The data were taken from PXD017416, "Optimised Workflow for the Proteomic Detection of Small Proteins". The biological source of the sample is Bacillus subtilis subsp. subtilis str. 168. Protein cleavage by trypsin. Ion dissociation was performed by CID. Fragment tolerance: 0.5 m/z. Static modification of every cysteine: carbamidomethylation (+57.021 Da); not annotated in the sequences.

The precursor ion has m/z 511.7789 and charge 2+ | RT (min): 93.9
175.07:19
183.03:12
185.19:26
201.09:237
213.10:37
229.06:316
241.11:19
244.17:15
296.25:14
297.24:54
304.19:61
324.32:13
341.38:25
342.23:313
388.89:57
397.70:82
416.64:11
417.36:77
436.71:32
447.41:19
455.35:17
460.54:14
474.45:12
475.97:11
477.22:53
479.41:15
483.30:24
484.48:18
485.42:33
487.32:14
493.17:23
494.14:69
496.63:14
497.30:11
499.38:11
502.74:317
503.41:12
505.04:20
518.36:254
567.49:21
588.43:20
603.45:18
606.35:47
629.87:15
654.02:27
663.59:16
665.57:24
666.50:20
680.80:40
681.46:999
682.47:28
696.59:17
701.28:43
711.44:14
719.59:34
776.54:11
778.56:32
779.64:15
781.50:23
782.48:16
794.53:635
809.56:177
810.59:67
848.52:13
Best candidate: DLLYTLER, probability 99%
Modified residues: none
Molecular formula: C46H75N11O15
Monoisotopic mass: 1021.5444 Da
Precursor error: -1.1 ppm
Intensity explained: 72%
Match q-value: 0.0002
Protein: UPF0358 protein YlaN (ylaN, O07638)
Position in protein: 74-81
Species: Bacillus subtilis
Neutral mass: 1021.543 Da
Residues the ladder does not order: D1-L2, E7-R8
Peaks accounted for:
- a(2), 201.09
- b(2), 229.06
- y(2), 304.19
- y(5)++, 341.38
- b(3), 342.23
- y(6)++, 397.70
- y(3), 417.36
- precursor-H2O++, 502.74
- y(4), 518.36
- b(5)-H2O, 588.43
- b(5), 606.35
- y(5), 681.46
- y(5) iso1, 682.47
- b(6), 719.59
- y(6), 794.53